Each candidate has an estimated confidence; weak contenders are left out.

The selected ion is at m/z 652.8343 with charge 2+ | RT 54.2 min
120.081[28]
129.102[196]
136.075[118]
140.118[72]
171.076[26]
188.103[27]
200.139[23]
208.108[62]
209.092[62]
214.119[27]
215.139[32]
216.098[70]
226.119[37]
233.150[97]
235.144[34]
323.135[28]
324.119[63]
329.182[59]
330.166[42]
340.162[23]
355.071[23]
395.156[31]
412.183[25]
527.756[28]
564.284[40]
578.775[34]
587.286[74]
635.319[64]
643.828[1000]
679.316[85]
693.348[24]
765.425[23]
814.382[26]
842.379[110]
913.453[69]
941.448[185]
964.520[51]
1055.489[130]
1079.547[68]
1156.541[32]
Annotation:
ion	m/z
y2	233.150
y6	765.425
y8	964.520
y9	1079.547
b2	226.119
b4	412.183
b10++	587.286
y2-H2O	215.139
y3-H2O	329.182
y3-NH3	330.166
b2-H2O	208.108
b2-NH3	209.092
b3-H2O	323.135
b3-NH3	324.119
b4-NH3	395.156
b6-NH3	679.316
b6-NH3++	340.162
b7-NH3	842.379
b8-NH3	941.448
b9-NH3	1055.489
b9-H2O++	527.756
b10-NH3	1156.541
b10-NH3++	578.775
prec-H2O++	643.828
NT-CO internal	188.103
VN internal	214.119
NT internal	216.098
imm(Y)	136.075
Best hit: QPDAQRYVNTL, probability 99%
Theoretical neutral mass: 1303.6521 Da
Backbone bonds with an ion: 6 of 10
Source protein: Importin-13 (IPO13, O94829)

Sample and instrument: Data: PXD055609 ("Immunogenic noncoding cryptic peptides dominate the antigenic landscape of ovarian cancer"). The sample comes from Homo sapiens. Tumor tissue or ascites cells lysed in detergent buffer, precleared on Protein A-Sepharose, HLA class I-peptide complexes immunoaffinity-enriched, peptides eluted with 1% TFA and C18 stage-tip purified; LC-MS/MS on Orbitrap Eclipse, searched against RNA-seq-derived noncoding database. The sample: clinical group: metastatic ovarian cancer; extract: HLA class I immunopeptidome. No enzymatic digestion preceded the measurement of these peptides. Instrument used: Orbitrap Eclipse. Fragmentation used: HCD.